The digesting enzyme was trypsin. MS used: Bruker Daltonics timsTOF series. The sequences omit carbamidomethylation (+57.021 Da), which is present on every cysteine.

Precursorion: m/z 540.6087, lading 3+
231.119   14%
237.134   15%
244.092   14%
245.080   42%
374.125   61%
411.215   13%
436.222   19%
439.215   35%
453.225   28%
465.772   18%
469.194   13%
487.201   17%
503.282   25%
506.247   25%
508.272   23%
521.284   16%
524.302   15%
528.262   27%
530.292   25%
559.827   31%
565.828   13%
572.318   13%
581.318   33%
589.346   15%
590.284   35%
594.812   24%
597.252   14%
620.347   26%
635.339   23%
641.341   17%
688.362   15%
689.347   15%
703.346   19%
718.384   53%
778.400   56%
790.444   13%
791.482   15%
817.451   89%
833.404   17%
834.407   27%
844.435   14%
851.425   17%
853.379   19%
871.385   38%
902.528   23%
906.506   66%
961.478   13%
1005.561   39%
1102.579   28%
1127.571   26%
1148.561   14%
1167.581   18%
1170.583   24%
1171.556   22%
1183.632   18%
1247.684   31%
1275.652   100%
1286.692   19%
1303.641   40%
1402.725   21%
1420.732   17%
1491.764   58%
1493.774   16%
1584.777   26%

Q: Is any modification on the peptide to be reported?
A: No modifications to list.

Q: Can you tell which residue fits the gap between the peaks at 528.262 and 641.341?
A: The distance between the peaks is 113.079, which fits the residue mass of leucine or isoleucine (L/I), 113.084.

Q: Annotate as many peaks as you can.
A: 528.262 y5; 641.341 y6 +I; 778.400 y7 +H; 906.506 y8 +K; 1005.561 y9 +V; 503.282 y9 2+; 559.827 y10 2+ +L; 1247.684 y11 +E; 1491.764 y13 +DE; 244.092 b3 +GAD; 597.252 b6-H2O; 961.478 b9-H2O; 453.225 internal-HIAM; 487.201 internal-DEEL

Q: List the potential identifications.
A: {"GADEELVKHIAMHVA": "confident"}

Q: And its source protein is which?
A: Elongation factor Ts (tsf, P0A6P3, Escherichia coli), residues 160 to 174.

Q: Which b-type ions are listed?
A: b3.